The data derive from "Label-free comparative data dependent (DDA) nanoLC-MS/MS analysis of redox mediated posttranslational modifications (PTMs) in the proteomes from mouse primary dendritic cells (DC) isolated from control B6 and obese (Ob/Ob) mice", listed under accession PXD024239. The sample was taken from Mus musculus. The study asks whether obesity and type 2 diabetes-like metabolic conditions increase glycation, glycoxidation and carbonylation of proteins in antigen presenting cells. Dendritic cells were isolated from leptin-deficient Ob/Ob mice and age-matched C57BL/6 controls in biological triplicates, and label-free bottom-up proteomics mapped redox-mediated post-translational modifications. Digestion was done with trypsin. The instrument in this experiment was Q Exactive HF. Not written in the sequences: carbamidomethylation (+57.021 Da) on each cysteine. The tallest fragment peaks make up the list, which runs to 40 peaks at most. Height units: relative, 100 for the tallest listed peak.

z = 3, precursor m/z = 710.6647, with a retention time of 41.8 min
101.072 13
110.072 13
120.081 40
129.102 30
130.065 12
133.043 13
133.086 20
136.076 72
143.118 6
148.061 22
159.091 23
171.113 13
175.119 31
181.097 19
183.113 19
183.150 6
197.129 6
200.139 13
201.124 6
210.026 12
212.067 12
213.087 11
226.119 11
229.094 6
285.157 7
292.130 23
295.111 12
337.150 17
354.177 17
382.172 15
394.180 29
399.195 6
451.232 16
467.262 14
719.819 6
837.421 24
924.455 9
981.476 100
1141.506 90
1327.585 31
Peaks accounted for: 175.119 (y1), 451.232 (y3), 226.119 (y3²⁺), 837.421 (y7), 924.455 (y8), 981.476 (y9), 1141.506 (y10), 1327.585 (y11), 171.113 (b2), 285.157 (b3), 399.195 (b4), 719.819 (y12-NH3²⁺), 382.172 (b4-NH3), 143.118 (a2), 229.094 (internal NN), 292.130 (internal YQ), 101.072 (imm(Q)), 120.081 (imm(F)), 133.043 (imm(C(cam))), 136.076 (imm(Y)), 159.091 (imm(W))
Suggested sequence: LGNNIYQWCGSGSNKFER, probability 99%
Modified residues: only the fixed ones | Calculated monoisotopic mass: 2128.9749 Da | Matched intensity: 66% | Bond coverage: 10 of 17 | Organism: Mus musculus | Measured neutral mass: 2128.972 Da | Residues whose order the peaks leave open: L1-G2, I5-Q7, G12-K15, F16-E17